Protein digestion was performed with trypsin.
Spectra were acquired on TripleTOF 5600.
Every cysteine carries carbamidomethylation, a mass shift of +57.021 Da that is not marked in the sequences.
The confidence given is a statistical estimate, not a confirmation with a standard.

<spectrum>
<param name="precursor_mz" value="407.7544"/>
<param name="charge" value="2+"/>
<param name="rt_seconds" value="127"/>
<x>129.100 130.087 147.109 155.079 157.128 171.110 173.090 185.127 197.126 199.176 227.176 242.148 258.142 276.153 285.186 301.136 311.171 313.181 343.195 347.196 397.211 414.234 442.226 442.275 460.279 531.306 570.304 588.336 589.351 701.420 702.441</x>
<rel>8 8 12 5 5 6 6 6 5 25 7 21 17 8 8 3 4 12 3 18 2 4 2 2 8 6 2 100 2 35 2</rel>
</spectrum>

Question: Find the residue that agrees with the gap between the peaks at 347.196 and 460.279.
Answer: The separation is 113.083, consistent with leucine or isoleucine (L/I) at residue mass 113.084.

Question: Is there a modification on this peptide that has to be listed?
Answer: Nope.

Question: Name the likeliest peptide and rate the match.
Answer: LLGALAEK
Certainty: 99%
Next best: none

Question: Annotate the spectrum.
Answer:
130.09  y(1)-NH3
185.13  internal-AL
227.18  b(2)
242.15  internal-LGA
258.14  y(2)-H2O
276.15  y(2)
347.20  y(3)
460.28  y(4)
531.31  y(5)
588.34  y(6)
701.42  y(7)

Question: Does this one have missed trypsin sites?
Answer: None.

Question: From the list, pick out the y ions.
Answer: y2, y3, y4, y5, y6 and y7.

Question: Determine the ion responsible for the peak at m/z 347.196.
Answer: At m/z 347.196: y(3), corresponding to the last 3 residues (AEK), charge 1+.